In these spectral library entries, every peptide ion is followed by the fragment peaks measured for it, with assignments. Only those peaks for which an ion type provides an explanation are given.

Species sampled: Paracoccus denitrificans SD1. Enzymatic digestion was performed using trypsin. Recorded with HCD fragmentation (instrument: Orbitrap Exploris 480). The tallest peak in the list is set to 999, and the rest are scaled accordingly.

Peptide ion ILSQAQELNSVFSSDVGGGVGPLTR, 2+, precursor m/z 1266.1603
175.119 103 y1
199.181 79 a2
200.102 45 int(QA)
227.175 54 b2
276.167 42 y2
287.135 105 int(SQA)
400.220 120 int(LSQA)
486.304 203 y4
513.303 105 b5
543.324 660 y5
699.411 84 y7
756.435 92 y8
770.399 294 b7
813.461 553 y9
912.523 275 y10
1027.551 90 y11
1114.587 170 y12
1166.616 84 b11-NH3
1201.619 311 y13
1348.687 943 y14
1349.691 999 y14 13C
1447.748 246 y15
1448.747 318 y15 13C
1534.790 298 y16
1535.797 541 y16 13C
1648.829 377 y17
1649.832 599 y17 13C
1761.928 163 y18
1873.946 96 y19-NH3
1890.947 79 y19
Conf.: very strong, 99%

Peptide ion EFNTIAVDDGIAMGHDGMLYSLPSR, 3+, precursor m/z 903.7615
198.087 69 int(NT-H2O)
215.139 60 int(TI)
216.098 438 int(NT)
228.134 59 y4-NH3++
249.123 358 a2
259.107 165 b2-H2O
277.118 169 b2
311.171 69 int(NTI-H2O)
329.180 138 int(NTI)
359.204 496 y3
363.167 59 a3
373.149 240 b3-H2O
391.160 164 b3
472.288 74 y4
474.197 644 b4-H2O
492.210 246 b4
559.315 212 y5
587.284 239 b5-H2O
629.299 68 y11-H2O++
658.320 69 b6-H2O
666.818 67 y12++
722.381 321 y6
732.344 148 y13++
767.858 220 y14++
835.464 148 y7
852.914 671 y16++
910.424 661 y17++
967.939 648 y18++
1017.472 410 y19++
1023.534 335 y9
1043.987 77 y20-H2O++
1044.486 180 y20-NH3++
1052.995 999 y20++
1100.527 72 y21-H2O++
1109.524 282 y21++
1138.550 226 y10
1151.052 70 y22-H2O++
1275.623 232 y11
1332.629 511 y12
1463.683 256 y13
1534.718 272 y14
Conf.: very strong, 99%